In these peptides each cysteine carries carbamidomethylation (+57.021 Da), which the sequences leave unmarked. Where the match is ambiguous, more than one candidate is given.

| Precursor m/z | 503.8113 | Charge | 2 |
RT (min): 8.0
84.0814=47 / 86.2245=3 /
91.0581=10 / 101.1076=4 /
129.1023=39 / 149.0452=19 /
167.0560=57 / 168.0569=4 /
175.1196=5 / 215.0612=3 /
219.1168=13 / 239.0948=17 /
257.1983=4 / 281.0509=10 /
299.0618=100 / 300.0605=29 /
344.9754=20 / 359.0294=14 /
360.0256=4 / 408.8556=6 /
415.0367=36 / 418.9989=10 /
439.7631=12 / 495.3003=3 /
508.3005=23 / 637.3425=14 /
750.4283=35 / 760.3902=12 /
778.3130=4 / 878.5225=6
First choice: KKLEPHVR
Confidence in the match: 0.99
Modified residues: none; Formula: C45H79N15O11; Calculated monoisotopic mass: 1005.6083 Da; Precursor error: -0.3 ppm; Matched intensity: 27%; Bond coverage: 5 of 7; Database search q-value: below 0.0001; Organism: Nasonia vitripennis; Precursor neutral mass: 1005.608 Da
Annotated peaks: imm. K-NH3 = 84.0814, a1 = 101.1076, y1 = 175.1196, b2 = 257.1983, y7^2 = 439.7631, p-NH3^2 = 495.3003, y4 = 508.3005, y5 = 637.3425, y6 = 750.4283, y7 = 878.5225

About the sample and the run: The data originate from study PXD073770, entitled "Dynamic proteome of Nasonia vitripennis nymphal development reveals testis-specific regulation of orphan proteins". The biological source of the sample is Nasonia vitripennis. Digestion was done with trypsin. For these measurements the instrument was Q Exactive HF.